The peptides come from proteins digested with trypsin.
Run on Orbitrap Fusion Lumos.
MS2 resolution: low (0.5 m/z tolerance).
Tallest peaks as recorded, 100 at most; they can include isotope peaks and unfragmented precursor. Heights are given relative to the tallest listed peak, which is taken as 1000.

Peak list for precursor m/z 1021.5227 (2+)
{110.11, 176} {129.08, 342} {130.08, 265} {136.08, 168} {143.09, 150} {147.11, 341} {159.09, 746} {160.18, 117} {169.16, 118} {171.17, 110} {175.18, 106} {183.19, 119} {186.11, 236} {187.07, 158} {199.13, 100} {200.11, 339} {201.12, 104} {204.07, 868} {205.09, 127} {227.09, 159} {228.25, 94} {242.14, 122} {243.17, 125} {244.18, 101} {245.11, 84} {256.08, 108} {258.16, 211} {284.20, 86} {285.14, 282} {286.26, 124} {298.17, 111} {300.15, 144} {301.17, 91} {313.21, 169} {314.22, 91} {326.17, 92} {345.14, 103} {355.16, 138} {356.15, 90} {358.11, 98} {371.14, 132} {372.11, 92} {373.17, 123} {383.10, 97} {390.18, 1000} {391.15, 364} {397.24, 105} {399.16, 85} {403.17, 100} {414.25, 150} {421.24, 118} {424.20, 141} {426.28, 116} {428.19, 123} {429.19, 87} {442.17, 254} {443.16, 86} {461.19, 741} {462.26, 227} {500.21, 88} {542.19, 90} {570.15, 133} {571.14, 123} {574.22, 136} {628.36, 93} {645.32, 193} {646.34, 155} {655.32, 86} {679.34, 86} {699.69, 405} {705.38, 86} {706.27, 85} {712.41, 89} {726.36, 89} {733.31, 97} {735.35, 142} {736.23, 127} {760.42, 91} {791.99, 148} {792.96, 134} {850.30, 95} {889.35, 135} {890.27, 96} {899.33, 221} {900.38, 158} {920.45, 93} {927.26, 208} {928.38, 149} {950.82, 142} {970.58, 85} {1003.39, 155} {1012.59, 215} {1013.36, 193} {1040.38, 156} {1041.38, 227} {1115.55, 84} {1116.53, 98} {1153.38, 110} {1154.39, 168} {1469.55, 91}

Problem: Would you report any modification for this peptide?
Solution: Negative.

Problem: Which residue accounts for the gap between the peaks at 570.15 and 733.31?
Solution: The peaks are 163.16 apart, matching tyrosine (Y) with residue mass 163.06.

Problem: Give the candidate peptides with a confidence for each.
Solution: AAGLEQYGHLIEDAIAWGK
Estimated confidence: confident

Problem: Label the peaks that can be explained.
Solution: 147.11 y1, 204.07 y2, 390.18 y3, 461.19 y4, 574.22 y5, 645.32 y6, 760.42 y7, 889.35 y8, 1115.55 y10, 655.32 y12²⁺, 143.09 b2, 200.11 b3, 313.21 b4, 442.17 b5, 570.15 b6, 733.31 b7, 1040.38 b10, 699.69 b13²⁺, 129.08 y1-H2O, 186.11 y2-H2O, 373.17 y3-NH3, 424.20 b5-H2O, 285.14 a4, 414.25 a5, 542.19 a6, 705.38 a7, 1012.59 prec-H2O²⁺, 110.11 immonium H, 136.08 immonium Y, 159.09 immonium W, 391.15 y3 iso1, 462.26 y4 iso1, 890.27 y8 iso1

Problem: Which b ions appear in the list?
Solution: b2, b3, b4, b5, b6, b7, b10 and b13.